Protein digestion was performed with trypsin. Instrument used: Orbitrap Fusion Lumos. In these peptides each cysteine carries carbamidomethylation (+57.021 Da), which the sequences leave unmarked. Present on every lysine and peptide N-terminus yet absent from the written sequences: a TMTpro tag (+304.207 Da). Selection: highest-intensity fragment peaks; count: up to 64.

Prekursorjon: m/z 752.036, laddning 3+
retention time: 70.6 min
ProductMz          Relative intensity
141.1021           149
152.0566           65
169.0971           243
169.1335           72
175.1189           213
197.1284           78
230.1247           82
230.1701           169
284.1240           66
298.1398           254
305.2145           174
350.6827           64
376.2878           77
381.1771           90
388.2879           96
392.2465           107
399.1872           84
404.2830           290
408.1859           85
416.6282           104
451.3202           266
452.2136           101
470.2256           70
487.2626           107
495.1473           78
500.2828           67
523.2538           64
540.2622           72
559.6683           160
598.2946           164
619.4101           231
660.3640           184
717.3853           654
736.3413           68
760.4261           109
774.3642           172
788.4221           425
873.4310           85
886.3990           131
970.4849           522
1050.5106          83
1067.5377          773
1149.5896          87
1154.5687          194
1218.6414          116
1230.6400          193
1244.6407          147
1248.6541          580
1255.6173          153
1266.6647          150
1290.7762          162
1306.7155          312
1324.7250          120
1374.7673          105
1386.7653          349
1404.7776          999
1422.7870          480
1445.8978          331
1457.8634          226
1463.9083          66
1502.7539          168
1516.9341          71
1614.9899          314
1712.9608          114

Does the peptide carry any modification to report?
Yes, namely phosphorylation on S3.

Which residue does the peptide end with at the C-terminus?
R (arginine).

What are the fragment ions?
y1 175.1189; y4 540.2622; y6 774.3642; y7 873.4310; y8 970.4849; y9 1067.5377; y10 1154.5687; y11 1255.6173; b1 392.2465; b6 886.3990; y9-NH3 1050.5106; b4-H3PO4 660.3640; b5-H3PO4 717.3853; b6-H3PO4 788.4221; cleaved tag 305.2145

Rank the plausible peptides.
SAS[+79.9663]QGALTSPPVSFNNHR - very likely, 95%; or S[+79.9663]ASQGALTSPPVSFNNHR - long shot, 5%
The doubt is over which residue is modified.

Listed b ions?
b1 and b6.